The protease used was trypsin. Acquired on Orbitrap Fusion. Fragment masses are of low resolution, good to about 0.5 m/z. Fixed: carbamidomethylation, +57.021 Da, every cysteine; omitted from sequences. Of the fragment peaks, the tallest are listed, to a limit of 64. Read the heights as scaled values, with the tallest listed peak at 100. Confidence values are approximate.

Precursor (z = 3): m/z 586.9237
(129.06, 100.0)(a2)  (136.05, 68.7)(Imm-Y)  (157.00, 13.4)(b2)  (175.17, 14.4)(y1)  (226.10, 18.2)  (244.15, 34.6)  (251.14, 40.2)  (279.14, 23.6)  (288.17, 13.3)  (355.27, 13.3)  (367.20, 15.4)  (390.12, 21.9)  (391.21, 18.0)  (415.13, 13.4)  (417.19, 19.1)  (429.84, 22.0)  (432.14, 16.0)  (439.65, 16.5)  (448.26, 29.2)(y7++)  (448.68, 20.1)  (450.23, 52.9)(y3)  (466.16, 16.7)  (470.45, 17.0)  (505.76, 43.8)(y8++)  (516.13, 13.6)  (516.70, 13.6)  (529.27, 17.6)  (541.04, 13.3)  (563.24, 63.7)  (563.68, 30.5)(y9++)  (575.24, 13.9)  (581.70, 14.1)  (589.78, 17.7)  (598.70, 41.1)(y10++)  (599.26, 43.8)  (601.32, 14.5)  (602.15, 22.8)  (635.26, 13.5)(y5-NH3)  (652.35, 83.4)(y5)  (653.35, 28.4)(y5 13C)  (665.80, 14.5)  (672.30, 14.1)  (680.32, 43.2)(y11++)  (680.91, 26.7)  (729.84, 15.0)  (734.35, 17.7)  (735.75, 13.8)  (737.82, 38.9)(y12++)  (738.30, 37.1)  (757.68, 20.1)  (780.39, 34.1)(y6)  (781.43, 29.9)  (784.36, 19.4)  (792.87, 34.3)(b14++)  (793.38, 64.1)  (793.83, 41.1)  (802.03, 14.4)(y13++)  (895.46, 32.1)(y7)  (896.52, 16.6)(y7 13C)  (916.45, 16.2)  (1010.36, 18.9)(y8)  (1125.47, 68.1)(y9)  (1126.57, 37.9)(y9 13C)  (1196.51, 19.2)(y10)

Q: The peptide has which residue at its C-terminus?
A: It is arginine (R).

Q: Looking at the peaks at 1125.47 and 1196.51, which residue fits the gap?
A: The gap is 71.04, which matches alanine (A), residue mass 71.04.

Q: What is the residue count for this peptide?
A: A total of 15 residues.

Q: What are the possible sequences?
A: GVQDYADDDKSDQFR [0.99]

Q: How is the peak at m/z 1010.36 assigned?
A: That's y8 at m/z 1010.36, in other words the last 8 residues (DDKSDQFR), charge 1+.

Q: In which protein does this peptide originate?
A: Nucleoside phosphorylase-like (Tery_1423, Q115V5), residues 452 to 466.

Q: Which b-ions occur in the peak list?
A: b2 and b14.